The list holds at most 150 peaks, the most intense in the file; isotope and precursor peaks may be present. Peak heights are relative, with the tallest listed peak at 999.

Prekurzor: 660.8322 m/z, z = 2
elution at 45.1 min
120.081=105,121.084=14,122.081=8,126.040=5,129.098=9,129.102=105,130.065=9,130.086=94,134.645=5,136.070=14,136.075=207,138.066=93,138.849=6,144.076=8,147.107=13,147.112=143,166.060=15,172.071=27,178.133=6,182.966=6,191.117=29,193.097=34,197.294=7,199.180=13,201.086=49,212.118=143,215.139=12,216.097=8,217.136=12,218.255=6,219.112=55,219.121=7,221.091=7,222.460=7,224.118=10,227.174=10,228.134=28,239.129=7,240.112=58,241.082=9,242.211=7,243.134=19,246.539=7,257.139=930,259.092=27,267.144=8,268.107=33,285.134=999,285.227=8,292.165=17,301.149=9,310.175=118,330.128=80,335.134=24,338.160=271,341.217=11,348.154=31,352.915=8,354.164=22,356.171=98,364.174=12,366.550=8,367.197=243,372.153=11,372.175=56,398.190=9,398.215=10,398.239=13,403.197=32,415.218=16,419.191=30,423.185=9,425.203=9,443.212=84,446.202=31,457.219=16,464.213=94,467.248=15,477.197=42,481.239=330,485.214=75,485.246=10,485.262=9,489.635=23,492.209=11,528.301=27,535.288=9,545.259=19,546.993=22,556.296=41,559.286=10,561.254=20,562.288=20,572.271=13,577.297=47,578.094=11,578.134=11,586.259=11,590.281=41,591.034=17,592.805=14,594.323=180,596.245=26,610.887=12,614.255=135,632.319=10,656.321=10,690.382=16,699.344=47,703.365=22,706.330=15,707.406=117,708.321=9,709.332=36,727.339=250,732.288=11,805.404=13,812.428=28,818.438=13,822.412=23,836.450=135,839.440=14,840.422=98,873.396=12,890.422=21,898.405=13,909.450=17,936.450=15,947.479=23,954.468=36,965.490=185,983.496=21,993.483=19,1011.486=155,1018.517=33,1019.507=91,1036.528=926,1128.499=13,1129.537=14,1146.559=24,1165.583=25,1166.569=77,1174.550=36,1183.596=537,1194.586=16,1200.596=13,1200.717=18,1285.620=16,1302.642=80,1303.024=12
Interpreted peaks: 147.11 -> y1 +K | 310.18 -> y2 +Y | 367.20 -> y3 +G | 481.24 -> y4 +N | 594.32 -> y5 +L | 707.41 -> y6 +L | 836.45 -> y7 +E | 965.49 -> y8 +E | 1036.53 -> y9 +A | 1183.60 -> y10 +F | 285.13 -> b2 +HF | 356.17 -> b3 +A | 485.21 -> b4 +E | 614.26 -> b5 +E | 727.34 -> b6 +L | 364.17 -> b6²⁺ | 840.42 -> b7 +L | 954.47 -> b8 +N | 1011.49 -> b9 +G | 1174.55 -> b10 +Y | 129.10 -> y1-H2O | 130.09 -> y1-NH3 | 292.17 -> y2-H2O | 464.21 -> y4-NH3 | 577.30 -> y5-NH3 | 690.38 -> y6-NH3 | 818.44 -> y7-H2O | 947.48 -> y8-H2O | 1018.52 -> y9-H2O | 1019.51 -> y9-NH3 | 1165.58 -> y10-H2O | 1166.57 -> y10-NH3 | 338.16 -> b3-H2O | 596.25 -> b5-H2O | 709.33 -> b6-H2O | 822.41 -> b7-H2O | 936.45 -> b8-H2O | 993.48 -> b9-H2O | 257.14 -> a2 | 457.22 -> a4 | 586.26 -> a5 | 699.34 -> a6 | 812.43 -> a7 | 983.50 -> a9 | 1146.56 -> a10 | 144.08 -> int NG-CO | 172.07 -> int NG | 191.12 -> int FA-CO | 193.10 -> int GY-CO | 199.18 -> int LL-CO | 201.09 -> int AE | 215.14 -> int EL-CO | 219.11 -> int FA | 221.09 -> int GY | 227.17 -> int LL | 228.13 -> int LN | 241.08 -> int EE-H2O | 243.13 -> int EL | 259.09 -> int EE | 330.13 -> int AEE | 335.13 -> int NGY | 341.22 -> int LLN | 348.15 -> int FAE | 354.16 -> int EEL-H2O | 372.18 -> int EEL | 398.24 -> int LLNG | 443.21 -> int AEEL | 477.20 -> int FAEE | 485.26 -> int EELL | 120.08 -> Imm-F | 136.08 -> Imm-Y | 121.08 -> Imm-F+i
Interpretation: HFAEELLNGYK
How sure: 0.99
Molecular formula: C61H89N15O18; Monoisotopic mass: 1319.6510 Da; Explained intensity: 85%; Backbone bonds with an ion: 10 of 10; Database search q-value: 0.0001; Protein: Putative universal stress protein SAV1710 (SAV1710, Q99TF3); Protein's organism: Staphylococcus aureus; Measured neutral mass: 1319.650 Da; Residues the ladder does not order: none

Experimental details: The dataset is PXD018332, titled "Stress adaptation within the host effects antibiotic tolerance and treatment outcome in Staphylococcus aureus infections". Taxon: Staphylococcus aureus. Digested with trypsin. Spectra were acquired on Q Exactive.